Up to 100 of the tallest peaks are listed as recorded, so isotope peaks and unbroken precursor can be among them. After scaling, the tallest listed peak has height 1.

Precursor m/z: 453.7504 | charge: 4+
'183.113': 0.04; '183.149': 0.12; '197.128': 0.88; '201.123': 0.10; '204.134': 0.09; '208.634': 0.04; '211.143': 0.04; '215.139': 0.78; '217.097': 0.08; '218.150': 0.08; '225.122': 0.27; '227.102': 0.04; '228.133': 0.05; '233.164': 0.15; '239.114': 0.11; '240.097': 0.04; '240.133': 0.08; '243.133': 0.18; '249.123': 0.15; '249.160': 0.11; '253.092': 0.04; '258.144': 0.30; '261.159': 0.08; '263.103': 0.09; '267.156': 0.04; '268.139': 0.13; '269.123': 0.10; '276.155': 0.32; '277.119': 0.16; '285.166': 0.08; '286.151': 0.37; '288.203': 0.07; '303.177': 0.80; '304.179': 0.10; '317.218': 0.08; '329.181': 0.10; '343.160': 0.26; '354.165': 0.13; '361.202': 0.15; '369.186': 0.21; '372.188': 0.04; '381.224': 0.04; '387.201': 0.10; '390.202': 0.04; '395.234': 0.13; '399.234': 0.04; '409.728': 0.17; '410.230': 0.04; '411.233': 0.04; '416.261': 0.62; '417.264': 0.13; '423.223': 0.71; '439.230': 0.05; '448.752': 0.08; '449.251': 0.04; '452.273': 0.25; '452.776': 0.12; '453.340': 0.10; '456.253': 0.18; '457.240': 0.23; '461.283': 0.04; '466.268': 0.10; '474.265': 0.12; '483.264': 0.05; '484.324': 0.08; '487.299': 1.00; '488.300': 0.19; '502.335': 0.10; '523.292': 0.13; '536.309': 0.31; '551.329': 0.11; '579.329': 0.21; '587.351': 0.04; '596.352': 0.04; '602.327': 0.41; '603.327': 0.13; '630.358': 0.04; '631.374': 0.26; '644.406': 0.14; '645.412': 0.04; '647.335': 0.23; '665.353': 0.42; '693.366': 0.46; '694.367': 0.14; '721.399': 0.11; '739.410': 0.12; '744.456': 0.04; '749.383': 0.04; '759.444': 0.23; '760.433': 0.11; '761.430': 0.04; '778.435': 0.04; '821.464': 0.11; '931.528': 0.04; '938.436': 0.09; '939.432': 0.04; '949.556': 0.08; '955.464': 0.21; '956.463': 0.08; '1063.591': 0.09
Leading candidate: ELKPRDPLNFDALQR
Assignment confidence: firm, 99%
Lower-ranked matches: none
Modifications: none; Precursor mass error: +1.9 ppm; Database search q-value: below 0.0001; Source protein: Uncharacterized protein (LMXM_11_0890, E9ANN3); Organism: Leishmania mexicana
Fragment ions:
int. PL-CO 183.149
y3²⁺ 208.634
int. PL 211.143
a2 215.139
b2-H2O 225.122
int. LN 228.133
b2 243.133
int. FD 263.103
y2-H2O 285.166
y2-NH3 286.151
y2 303.177
y2 M+1 304.179
b6-H2O²⁺ 361.202
int. PRD 369.186
y3-NH3 399.234
b7-H2O²⁺ 409.728
b7-H2O²⁺ M+1 410.230
y3 416.261
y3 M+1 417.264
b8-H2O²⁺ 466.268
y4 487.299
y4 M+1 488.300
b9-H2O²⁺ 523.292
int. PRDPL 579.329
y5 602.327
y5 M+1 603.327
int. PRDPLN 693.366
int. PRDPLN M+1 694.367
b6-H2O 721.399
b6 739.410
b8-H2O 931.528
b8 949.556
b9 1063.591

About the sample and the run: The sample was obtained from Leishmania mexicana MHOM/GT/2001/U1103. The digesting enzyme was trypsin. Spectra were recorded on Q Exactive using HCD fragmentation.